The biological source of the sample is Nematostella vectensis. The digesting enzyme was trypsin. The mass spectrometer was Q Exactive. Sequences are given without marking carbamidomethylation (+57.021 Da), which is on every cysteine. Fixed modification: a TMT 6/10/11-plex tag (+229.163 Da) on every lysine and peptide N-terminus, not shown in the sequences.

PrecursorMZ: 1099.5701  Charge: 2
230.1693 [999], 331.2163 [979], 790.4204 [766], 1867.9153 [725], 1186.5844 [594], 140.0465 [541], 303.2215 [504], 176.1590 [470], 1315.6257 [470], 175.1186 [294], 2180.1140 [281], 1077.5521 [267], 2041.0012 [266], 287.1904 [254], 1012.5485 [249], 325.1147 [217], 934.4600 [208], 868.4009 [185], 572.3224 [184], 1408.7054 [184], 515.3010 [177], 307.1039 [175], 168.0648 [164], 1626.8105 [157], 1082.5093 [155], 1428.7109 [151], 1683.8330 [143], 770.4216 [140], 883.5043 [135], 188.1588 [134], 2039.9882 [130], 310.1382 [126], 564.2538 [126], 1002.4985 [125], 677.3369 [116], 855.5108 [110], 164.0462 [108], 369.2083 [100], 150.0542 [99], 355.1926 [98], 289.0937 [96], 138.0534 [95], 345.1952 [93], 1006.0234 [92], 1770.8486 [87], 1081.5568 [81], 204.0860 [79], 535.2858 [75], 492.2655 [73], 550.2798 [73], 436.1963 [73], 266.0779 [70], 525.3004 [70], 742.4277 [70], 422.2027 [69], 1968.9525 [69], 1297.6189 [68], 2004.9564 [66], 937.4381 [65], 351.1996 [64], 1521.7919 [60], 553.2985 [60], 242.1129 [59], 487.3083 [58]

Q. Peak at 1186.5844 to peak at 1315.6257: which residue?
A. For a gap of 129.0413, the match is glutamate (E), with residue mass 129.0426.

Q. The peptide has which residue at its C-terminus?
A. R, that is, arginine.

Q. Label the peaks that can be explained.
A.
y1: 175.1186
y3: 436.1963
y4: 564.2538
y5: 677.3369
y6: 790.4204
y8: 1002.4985
y9++: 550.2798
y10: 1186.5844
y11: 1315.6257
y12: 1428.7109
y14: 1626.8105
y15: 1683.8330
y16: 1770.8486
y17: 1867.9153
y17++: 934.4600
b1: 331.2163
b3: 515.3010
b4: 572.3224
b6: 770.4216
b7: 883.5043
b8: 1012.5485
b12: 1408.7054
b13: 1521.7919
y11-H2O: 1297.6189
a1: 303.2215
a3: 487.3083
a6: 742.4277
a7: 855.5108
internal PSG: 242.1129
internal QC: 289.0937
internal PPD: 310.1382
internal PSGPTI: 553.2985
cleaved tag: 230.1693

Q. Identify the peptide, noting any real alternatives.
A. TPSGPTIESPPDIIQCTR
Match probability: 99%

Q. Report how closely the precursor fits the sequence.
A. The theoretical value, m/z 1099.5699, yields a relative error of +0.2 ppm.

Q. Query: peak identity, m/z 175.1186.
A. You are looking at y1 at m/z 175.1186, which corresponds to the last residue (R), charge 1+.

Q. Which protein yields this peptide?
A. V-SNARE coiled-coil homology domain-containing protein (NEMVEDRAFT_v1g248457, A7T154), residues 536 to 553.